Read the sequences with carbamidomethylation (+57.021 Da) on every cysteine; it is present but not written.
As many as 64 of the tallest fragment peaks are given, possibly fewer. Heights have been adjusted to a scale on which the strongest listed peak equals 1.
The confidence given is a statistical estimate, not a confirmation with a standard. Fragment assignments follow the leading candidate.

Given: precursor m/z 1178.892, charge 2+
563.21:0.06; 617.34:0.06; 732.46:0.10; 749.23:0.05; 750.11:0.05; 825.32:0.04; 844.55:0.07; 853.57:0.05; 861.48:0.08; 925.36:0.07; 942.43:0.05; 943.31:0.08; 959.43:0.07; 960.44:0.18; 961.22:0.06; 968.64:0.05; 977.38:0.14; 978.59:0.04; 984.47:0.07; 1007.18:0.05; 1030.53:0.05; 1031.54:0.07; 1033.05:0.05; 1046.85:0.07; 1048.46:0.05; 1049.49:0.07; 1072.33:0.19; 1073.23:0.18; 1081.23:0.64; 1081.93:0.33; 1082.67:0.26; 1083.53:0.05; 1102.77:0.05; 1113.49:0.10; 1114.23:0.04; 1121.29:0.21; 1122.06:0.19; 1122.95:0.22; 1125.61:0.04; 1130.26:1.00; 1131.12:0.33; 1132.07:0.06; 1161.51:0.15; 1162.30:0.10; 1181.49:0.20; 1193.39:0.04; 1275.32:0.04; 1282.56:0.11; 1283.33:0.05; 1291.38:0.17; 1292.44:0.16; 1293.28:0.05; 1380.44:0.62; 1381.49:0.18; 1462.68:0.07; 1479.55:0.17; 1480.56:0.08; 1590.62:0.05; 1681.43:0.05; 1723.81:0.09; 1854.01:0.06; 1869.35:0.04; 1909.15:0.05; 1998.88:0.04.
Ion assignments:
732.46: y6
1380.44: y11
1479.55: y12
1723.81: y14
563.21: b5
749.23: b7
977.38: b9
1048.46: b10
1282.56: y11-H3PO4
1590.62: y13-H2O
861.48: b8-NH3
959.43: b9-H2O
960.44: b9-NH3
1030.53: b10-H2O
1031.54: b10-NH3
1291.38: b12 or y10-H2O
1130.26: prec-H3PO4²⁺
1480.56: y12 iso1
First choice: SCNSNADEVAENS(+79.97)S(+79.97)DEDEPK - 99%
PTMs: phosphorylation on S13 and phosphorylation on S14; Chemical formula: C83H131N25O49P2S; Theoretical neutral mass: 2355.7723 Da; Cleavages seen: 7 of 19; Observed mass: 2355.769 Da

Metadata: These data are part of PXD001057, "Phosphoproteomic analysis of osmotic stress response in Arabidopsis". The sample was obtained from Arabidopsis thaliana. Sample details: strain: Columbia-0; genotype: wild type; time: 10 d growth, 5 min treatment; medium: modified Murashige and Skoog liquid medium with 1% sucrose; extract: soluble fraction, phosphopeptides enriched by TiO2; fraction: SCX fraction 3. Data were collected on LTQ Orbitrap. The fragment scans are low resolution (about ±0.5 m/z).